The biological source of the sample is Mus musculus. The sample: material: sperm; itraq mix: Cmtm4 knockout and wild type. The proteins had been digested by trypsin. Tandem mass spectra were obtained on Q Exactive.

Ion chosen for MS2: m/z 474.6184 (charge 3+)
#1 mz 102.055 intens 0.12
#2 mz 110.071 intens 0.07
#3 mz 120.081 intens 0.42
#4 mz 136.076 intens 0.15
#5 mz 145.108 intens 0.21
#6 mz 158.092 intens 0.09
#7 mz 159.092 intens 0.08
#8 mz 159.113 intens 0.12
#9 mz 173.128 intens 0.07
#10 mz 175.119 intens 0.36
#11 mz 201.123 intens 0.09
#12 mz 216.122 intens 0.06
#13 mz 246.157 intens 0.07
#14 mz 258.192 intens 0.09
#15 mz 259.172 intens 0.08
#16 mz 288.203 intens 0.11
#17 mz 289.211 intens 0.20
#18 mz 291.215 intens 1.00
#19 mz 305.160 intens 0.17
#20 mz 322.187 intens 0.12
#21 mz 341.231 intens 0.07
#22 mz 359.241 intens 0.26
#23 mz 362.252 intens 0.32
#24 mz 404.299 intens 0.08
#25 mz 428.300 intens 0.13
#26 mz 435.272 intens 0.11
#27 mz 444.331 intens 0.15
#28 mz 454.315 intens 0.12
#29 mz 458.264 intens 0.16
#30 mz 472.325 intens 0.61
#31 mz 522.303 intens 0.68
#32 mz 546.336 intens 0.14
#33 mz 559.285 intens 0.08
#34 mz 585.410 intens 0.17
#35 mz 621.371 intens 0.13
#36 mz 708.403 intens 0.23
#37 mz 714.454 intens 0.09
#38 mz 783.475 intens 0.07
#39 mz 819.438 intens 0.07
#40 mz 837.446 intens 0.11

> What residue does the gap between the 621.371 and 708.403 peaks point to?
The gap is 87.032, which matches serine (S), residue mass 87.032.

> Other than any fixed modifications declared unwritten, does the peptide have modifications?
Yes, as follows: an iTRAQ 4-plex tag on the N-terminus.

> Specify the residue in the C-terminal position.
Arginine (R)

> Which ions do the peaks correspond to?
175.119 y1 +R, 322.187 y2 +F, 435.272 y3 +L, 522.303 y4 +S, 621.371 y5 +V, 708.403 y6 +S, 837.446 y7 +E, 258.192 b1 +[iTRAQ4plex]-L, 359.241 b2 +T, 472.325 b3 +L, 585.410 b4 +I, 714.454 b5 +E, 158.092 y1-NH3, 305.160 y2-NH3, 819.438 y7-H2O, 341.231 b2-H2O, 454.315 b3-H2O, 783.475 b6-H2O, 444.331 a3, 173.128 int(SL-CO), 201.123 int(SL), 102.055 imm(E), 120.081 imm(F), 145.108 whole tag

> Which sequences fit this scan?
[iTRAQ4plex]-LTLIESVSLFR (near certain, 99%)